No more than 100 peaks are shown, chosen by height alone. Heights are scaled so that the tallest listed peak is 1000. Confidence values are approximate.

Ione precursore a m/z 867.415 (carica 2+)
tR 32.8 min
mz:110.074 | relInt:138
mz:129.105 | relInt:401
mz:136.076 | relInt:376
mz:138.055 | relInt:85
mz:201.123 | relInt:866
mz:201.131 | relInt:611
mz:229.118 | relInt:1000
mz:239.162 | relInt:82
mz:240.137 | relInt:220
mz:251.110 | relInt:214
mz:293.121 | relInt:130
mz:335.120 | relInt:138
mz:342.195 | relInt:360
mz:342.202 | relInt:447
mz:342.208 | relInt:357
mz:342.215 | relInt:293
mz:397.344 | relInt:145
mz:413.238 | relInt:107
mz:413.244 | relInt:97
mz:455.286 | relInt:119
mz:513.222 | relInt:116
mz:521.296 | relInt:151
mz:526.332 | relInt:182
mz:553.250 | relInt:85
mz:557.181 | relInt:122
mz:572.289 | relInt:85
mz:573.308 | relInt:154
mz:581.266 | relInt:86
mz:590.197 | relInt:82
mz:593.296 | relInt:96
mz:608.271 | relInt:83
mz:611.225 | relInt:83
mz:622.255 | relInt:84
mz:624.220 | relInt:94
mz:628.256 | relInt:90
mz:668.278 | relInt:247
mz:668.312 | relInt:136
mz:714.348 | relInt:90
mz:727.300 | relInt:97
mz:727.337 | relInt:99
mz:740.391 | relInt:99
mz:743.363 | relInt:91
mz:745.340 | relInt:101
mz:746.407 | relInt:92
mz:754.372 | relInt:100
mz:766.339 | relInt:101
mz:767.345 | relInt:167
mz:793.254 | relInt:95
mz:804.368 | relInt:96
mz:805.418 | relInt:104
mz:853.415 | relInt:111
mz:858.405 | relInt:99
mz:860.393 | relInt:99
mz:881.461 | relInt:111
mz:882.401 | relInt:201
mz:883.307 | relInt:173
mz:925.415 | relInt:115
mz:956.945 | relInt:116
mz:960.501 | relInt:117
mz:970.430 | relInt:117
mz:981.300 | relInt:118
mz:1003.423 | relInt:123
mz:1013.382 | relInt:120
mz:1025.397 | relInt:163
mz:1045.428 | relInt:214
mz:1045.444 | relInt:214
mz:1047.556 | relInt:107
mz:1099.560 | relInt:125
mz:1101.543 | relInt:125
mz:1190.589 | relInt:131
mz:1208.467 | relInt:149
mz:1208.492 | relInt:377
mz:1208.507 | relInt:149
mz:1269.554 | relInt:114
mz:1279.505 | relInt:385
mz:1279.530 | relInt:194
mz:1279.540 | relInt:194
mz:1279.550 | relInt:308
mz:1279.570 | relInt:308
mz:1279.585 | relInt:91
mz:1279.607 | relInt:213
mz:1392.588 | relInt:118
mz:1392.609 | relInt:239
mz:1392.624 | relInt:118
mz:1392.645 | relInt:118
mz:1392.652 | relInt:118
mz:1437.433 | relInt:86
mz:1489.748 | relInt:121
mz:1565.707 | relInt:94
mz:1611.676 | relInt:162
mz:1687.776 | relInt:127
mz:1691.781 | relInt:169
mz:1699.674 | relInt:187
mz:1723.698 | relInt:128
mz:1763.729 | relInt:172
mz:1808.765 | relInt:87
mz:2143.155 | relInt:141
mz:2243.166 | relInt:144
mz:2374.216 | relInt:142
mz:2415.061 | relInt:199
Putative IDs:
- DLLIAYYDVDYEKN - almost certain, 99%
Mods: none; Calculated monoisotopic mass: 1732.8196 Da; Share of listed intensity explained: 25%; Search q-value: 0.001; Taxon: Homo sapiens; Measured neutral mass: 1732.815 Da; Residues the ladder does not order: D1-L2, Y7-D8, Y11-N14
Interpreted peaks:
553.250	y4
668.278	y5
767.345	y6
1045.444	y8
1208.507	y9
1279.550	y10
1392.624	y11
229.118	b2
342.202	b3
455.286	b4
526.332	b5
201.123	a2
858.405	precursor-H2O 2+
136.076	imm Y

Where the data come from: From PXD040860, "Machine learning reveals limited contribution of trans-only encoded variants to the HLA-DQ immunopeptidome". Species sampled: Homo sapiens. Recorded for this sample: run type: fraction series; strain: IHW09084; material: HLA-homozygous B lymphoblastoid cells; medium: RPMI with 15% fetal bovine serum and sodium pyruvate; extract: HLA-DQ-bound peptides (SPVL3 antibody affinity eluate); fraction: RP-HPLC fraction 24. Undigested sample; no protease applied. Tandem mass spectra were obtained on TripleTOF 5600.